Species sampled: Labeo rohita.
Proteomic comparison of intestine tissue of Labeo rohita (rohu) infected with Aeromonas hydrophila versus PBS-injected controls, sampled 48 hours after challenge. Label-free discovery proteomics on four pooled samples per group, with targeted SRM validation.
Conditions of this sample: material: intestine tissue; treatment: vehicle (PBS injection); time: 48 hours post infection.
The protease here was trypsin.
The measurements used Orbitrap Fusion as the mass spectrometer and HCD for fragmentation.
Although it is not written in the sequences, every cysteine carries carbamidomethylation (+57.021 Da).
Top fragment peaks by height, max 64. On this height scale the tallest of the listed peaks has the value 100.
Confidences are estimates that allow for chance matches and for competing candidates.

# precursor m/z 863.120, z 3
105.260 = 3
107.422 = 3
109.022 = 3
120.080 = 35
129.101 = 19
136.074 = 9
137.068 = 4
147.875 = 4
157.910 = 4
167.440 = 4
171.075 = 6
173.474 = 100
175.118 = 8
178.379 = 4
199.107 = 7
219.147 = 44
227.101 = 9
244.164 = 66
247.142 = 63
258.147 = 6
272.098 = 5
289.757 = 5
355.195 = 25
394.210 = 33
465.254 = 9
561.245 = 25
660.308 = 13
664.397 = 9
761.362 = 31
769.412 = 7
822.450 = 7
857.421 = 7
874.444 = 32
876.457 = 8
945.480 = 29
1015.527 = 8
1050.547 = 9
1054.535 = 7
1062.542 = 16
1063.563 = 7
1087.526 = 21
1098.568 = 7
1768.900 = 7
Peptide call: VFFAPEKPVITGNNQAITVSDDPK, 0.90
Modified residues: none | Cleavages seen: 9 of 23 | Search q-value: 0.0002 | Protein's organism: Labeo rohita | Precursor neutral mass: 2586.338 Da
Marked peaks:
  244.16 y2
  561.25 y5
  660.31 y6
  761.36 y7
  874.44 y8
  945.48 y9
  1768.90 y17
  247.14 b2
  394.21 b3
  129.10 y1-H2O
  857.42 y8-NH3
  219.15 a2
  199.11 int. PE-CO
  227.10 int. PE
  355.20 int. PEK
  664.40 int. PEKPVI
  120.08 immonium F